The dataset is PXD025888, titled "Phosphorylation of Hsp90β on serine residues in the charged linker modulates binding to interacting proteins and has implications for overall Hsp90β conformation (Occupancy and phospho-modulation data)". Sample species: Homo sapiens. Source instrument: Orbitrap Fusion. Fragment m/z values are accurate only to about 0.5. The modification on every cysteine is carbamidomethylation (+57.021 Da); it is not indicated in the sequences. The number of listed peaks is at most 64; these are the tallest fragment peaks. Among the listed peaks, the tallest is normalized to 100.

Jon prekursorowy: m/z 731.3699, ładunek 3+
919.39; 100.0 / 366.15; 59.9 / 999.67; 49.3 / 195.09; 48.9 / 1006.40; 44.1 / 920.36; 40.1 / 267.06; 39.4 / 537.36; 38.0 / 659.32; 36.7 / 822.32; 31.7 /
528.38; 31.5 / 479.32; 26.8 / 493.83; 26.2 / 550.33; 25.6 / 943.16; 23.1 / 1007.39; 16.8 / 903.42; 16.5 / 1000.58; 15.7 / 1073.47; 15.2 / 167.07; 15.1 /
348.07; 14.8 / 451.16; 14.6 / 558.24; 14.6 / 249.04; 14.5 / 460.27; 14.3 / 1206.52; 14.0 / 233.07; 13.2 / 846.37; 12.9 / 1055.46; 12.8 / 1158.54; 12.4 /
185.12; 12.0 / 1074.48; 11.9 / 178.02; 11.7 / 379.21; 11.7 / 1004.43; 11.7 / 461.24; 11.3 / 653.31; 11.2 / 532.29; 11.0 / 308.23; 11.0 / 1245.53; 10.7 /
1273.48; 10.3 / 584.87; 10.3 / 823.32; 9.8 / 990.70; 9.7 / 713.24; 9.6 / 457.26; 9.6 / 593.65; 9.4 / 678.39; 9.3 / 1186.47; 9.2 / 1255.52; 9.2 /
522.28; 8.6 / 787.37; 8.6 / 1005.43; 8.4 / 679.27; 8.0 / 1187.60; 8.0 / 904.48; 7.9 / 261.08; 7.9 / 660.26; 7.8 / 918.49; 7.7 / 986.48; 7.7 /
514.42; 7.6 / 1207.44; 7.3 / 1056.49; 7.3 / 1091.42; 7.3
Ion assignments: 185.12 [y1 +R(+10.01)] | 457.26 [y4 +SAN] | 558.24 [y5 +T] | 659.32 [y6 +T] | 822.32 [y7 +Y] | 919.39 [y8 +P] | 460.27 [y8(2+)] | 1006.40 [y9 +S] | 1206.52 [y11 +SL] | 943.16 [y17(2+)] | 999.67 [y18(2+) +L] | 195.09 [b2 +GH] | 308.23 [b3 +L] | 787.37 [b7] | 986.48 [b9 +AQ] | 493.83 [b9(2+)] | 1073.47 [b10 +S] | 537.36 [b10(2+)] | 1186.47 [b11 +L] | 593.65 [b11(2+)] | 1273.48 [b12 +S] | 1004.43 [b19(2+)] | 1055.46 [b10-H2O] | 528.38 [b10-H2O(2+)] | 584.87 [b11-H2O(2+)] | 167.07 [a2 or y1-H2O] | 903.42 [b17-NH3(2+) or b17-H2O(2+)] | 660.26 [y6 M+1] | 823.32 [y7 M+1] | 920.36 [y8 M+1] | 1007.39 [y9 M+1] | 1074.48 [b10 M+1] | 1187.60 [b11 M+1] | 1207.44 [y11 M+1]
Best candidate: GHLSR(+10.01)PEAQSLSPYTTSANR(+10.01) (very strong, 99%)
Mods: a heavy SILAC label on R5 and a heavy SILAC label on R20 | Matched intensity: 63% | Backbone bonds with an ion: 12 of 19 | Source protein: Metastasis-associated protein MTA2 (MTA2, O94776) | Protein positions: 424-443 | Observed mass: 2191.088 Da | Order not shown by the fragments: G1-H2, S4-E7, A8-Q9, S17-N19